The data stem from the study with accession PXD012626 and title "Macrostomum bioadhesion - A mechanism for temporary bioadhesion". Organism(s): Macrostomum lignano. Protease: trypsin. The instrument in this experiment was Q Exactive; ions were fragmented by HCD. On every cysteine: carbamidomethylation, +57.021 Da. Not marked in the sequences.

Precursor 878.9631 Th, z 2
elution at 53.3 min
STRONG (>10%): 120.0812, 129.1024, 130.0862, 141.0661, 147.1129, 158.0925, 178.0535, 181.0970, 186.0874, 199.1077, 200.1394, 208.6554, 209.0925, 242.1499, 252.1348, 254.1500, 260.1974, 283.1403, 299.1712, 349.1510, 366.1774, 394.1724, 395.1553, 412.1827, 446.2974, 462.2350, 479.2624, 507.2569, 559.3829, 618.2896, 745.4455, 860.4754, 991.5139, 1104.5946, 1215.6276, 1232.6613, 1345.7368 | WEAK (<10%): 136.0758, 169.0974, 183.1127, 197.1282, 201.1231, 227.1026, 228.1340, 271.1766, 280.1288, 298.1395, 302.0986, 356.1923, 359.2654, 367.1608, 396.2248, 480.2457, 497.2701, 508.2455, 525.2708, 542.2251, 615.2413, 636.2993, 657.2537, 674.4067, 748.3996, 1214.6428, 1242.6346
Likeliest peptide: EPANIQLMDADLSVLK [very strong, 99%]
Calculated monoisotopic mass: 1755.9077 Da
Explained intensity: 65%
Neutral mass: 1755.912 Da
Stretches of unproven order: E1-P2
Matched peaks: y1 at 147.1129, y2 at 260.1974, y3 at 359.2654, y4 at 446.2974, y5 at 559.3829, y6 at 674.4067, y7 at 745.4455, y8 at 860.4754, y9 at 991.5139, y10 at 1104.5946, y11 at 1232.6613, y12 at 1345.7368, b2 at 227.1026, b3 at 298.1395, b4 at 412.1827, b5 at 525.2708, y1-18 at 129.1024, y1-17 at 130.0862, y11-18 at 1214.6428, y11-17 at 1215.6276, b2-18 at 209.0925, b3-18 at 280.1288, b4-18 at 394.1724, b4-17 at 395.1553, b5-18 at 507.2569, b5-17 at 508.2455, b6-17 at 636.2993, b7-18 at 748.3996, a2 at 199.1077, a5 at 497.2701, internal AN-28 at 158.0925, internal PA at 169.0974, internal LS-18 at 183.1127, internal AN at 186.0874, internal NI-28 at 200.1394, internal LS at 201.1231, internal NI at 228.1340, internal IQ at 242.1499, internal PAN at 283.1403, internal ANI at 299.1712, internal DAD at 302.0986, internal NIQ at 356.1923, internal PANI at 396.2248